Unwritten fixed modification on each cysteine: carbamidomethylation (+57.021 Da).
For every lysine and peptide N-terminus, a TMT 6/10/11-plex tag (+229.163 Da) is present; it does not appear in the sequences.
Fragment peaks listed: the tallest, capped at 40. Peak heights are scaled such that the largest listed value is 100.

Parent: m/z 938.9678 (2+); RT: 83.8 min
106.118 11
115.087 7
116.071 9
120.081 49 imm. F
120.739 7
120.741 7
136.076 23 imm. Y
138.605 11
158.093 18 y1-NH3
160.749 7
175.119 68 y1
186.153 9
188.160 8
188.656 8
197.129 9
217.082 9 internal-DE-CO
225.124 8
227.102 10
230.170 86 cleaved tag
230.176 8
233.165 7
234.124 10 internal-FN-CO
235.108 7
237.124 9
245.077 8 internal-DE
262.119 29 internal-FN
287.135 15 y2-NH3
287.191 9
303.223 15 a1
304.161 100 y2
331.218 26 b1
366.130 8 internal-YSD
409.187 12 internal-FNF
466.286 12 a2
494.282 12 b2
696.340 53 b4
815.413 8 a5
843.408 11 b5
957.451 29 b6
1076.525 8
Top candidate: TYSDFNFIQIDER - 0.99
PTMs: only the fixed ones | Formula: C82[13C]4H126N19[15N]O27 | Calculated mass: 1875.9206 Da | Intensity explained: 79% | Bonds covered: 7 of 12 | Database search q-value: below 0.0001 | Precursor neutral mass: 1875.921 Da | Order not fixed by the main ion series: S3-D4, F7-D11

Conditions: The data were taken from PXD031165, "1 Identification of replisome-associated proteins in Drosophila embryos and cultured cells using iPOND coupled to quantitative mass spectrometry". Material from Drosophila melanogaster was analysed. The sample: material: whole embryos; time: 3-5 h after egg laying (post-MZT); extract: iPOND streptavidin pull-down of EdU-labelled nascent chromatin; multiplexed conditions: EdU pulse and thymidine chase replicates. Protein cleavage by trypsin. Ions fragmented via HCD.